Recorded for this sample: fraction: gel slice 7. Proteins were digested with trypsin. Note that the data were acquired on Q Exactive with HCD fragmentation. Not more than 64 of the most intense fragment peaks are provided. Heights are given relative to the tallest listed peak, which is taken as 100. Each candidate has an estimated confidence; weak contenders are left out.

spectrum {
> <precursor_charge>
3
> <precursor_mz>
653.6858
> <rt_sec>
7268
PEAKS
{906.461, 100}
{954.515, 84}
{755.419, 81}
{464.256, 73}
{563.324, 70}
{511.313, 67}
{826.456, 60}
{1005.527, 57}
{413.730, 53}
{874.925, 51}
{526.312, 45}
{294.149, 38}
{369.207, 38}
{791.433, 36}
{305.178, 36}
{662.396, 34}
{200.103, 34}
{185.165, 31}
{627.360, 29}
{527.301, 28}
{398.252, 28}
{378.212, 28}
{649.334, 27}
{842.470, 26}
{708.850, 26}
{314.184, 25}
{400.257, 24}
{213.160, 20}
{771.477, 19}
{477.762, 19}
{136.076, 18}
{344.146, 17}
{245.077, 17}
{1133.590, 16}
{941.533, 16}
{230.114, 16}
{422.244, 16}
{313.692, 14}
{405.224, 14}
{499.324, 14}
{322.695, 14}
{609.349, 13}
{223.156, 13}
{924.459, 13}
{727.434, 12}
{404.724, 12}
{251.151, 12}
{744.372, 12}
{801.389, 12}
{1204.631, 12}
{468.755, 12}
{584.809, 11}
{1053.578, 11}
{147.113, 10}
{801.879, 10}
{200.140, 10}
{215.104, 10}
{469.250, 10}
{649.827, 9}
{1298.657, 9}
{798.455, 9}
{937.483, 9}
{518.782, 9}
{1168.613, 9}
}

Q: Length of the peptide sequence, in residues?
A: The peptide is 17 residues long.

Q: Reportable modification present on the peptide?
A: Yes. Modification list: oxidation on M16.

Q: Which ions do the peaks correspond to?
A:
147.113 → y1
200.103 → int. QA
215.104 → int. VD
230.114 → int. QT
245.077 → int. DE
294.149 → y2
305.178 → b5-H2O++
314.184 → b5++
344.146 → int. VDE
369.207 → b6-H2O++
378.212 → b6++
398.252 → b3
400.257 → y4-CH4SO
404.724 → b7-H2O++
413.730 → b7++
464.256 → y4
468.755 → b8-H2O++
469.250 → b8-NH3++
477.762 → b8++
499.324 → y5-CH4SO
518.782 → b9-NH3++
526.312 → b4
527.301 → b9++
563.324 → y5
584.809 → b10++
609.349 → b5-H2O
627.360 → b5
649.334 → b11++
662.396 → y6
727.434 → y7-CH4SO
755.419 → b6
791.433 → y7
798.455 → a7
826.456 → b7
842.470 → y8-CH4SO
906.461 → y8
937.483 → b8-NH3
941.533 → y9-CH4SO
954.515 → b8
1005.527 → y9
1053.578 → b9
1133.590 → y10
1168.613 → b10
1204.631 → y11

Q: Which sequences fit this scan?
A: RLQQTQAQVDEVVGIM[+15.9949]K (confident)

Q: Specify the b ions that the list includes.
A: b3, b4, b5, b6, b7, b8, b9, b10 and b11.

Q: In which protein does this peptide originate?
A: Synaptobrevin-1 (snb-1, O02495), residues 23 to 39.

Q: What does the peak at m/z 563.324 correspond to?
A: The peak at m/z 563.324 belongs to y5, i.e. the last 5 residues (VGIMK), charge 1+.